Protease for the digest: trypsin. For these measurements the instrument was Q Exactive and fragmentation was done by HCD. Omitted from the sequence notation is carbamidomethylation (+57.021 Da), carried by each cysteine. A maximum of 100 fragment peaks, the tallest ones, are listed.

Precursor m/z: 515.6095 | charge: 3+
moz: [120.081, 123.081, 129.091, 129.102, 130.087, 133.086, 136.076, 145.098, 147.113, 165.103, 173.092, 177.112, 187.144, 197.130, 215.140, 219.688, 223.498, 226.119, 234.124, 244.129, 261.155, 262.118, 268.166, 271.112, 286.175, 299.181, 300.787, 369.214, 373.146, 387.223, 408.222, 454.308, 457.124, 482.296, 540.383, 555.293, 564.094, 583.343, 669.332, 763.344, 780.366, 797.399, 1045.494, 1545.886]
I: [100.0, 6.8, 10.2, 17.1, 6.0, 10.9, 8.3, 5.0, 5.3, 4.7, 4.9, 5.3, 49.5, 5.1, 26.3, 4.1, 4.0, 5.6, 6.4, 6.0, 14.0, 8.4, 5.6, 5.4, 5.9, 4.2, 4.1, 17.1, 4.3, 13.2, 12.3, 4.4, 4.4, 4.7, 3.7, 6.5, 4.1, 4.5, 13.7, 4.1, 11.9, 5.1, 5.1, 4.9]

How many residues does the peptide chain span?
Number of residues: 13.

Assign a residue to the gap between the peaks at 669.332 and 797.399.
The difference is 128.067, which corresponds to glutamine (Q), residue mass 128.059.

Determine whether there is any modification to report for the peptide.
Negative.

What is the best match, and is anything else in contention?
TLATITFQNFFNK (near certain, 99%)

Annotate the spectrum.
120.081 (imm F), 129.102 (y1-H2O), 130.087 (y1-NH3), 145.098 (internal AT-CO), 147.113 (y1), 173.092 (internal AT), 187.144 (a2), 197.130 (b2-H2O), 215.140 (b2), 234.124 (internal NF-CO), 244.129 (y2-NH3), 261.155 (y2), 262.118 (internal NF), 268.166 (b3-H2O), 286.175 (b3), 369.214 (b4-H2O), 387.223 (b4), 408.222 (y3), 482.296 (b5-H2O), 555.293 (y4), 583.343 (b6-H2O), 669.332 (y5), 780.366 (y6-NH3), 797.399 (y6), 1045.494 (y8)

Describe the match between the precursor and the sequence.
The m/z calculates to 515.6084, so the error is +2.1 ppm.

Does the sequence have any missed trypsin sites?
No, none.